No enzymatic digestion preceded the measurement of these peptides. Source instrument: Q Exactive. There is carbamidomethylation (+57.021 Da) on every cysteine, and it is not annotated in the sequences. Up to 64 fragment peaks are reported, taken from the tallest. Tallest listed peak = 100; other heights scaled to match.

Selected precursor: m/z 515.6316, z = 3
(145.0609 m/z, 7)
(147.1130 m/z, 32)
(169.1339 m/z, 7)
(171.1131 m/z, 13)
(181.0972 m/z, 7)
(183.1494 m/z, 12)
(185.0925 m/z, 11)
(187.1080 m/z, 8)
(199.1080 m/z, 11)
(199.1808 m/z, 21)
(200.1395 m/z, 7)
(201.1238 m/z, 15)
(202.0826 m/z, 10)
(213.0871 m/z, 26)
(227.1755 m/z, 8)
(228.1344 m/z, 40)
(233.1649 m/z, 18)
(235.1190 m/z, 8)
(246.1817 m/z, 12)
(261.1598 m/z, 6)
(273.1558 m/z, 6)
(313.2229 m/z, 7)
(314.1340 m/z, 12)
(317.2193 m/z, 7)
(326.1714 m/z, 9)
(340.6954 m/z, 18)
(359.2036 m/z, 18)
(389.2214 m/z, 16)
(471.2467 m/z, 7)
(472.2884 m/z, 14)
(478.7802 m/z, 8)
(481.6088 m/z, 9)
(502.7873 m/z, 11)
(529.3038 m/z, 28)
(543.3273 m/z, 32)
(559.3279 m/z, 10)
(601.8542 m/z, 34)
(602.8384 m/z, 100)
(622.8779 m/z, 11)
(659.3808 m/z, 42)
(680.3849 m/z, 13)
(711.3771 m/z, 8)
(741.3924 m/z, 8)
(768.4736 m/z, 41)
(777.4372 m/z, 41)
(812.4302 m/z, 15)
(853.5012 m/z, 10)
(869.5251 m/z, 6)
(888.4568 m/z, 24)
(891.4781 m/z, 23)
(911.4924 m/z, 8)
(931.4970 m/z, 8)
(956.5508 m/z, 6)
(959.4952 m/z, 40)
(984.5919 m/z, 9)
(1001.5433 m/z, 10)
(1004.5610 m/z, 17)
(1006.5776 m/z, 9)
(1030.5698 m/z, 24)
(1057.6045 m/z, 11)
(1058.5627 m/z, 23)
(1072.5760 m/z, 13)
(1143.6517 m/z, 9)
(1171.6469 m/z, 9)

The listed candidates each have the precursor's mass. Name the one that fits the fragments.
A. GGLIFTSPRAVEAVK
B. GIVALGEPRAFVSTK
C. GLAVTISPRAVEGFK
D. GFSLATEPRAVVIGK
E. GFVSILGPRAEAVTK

Which one? A, GGLIFTSPRAVEAVK. A count of matched b and y ions gives 11 for A, 3 for B, 3 for C, 3 for D and 1 for E.

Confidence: 99%
Marked peaks:
* 147.1130 = y1
* 200.1395 = a3
* 228.1344 = b3
* 246.1817 = y2
* 317.2193 = y3
* 478.7802 = y9++
* 529.3038 = y10++
* 602.8384 = y11++
* 659.3808 = y12++
* 869.5251 = y8
* 956.5508 = y9
* 1057.6045 = y10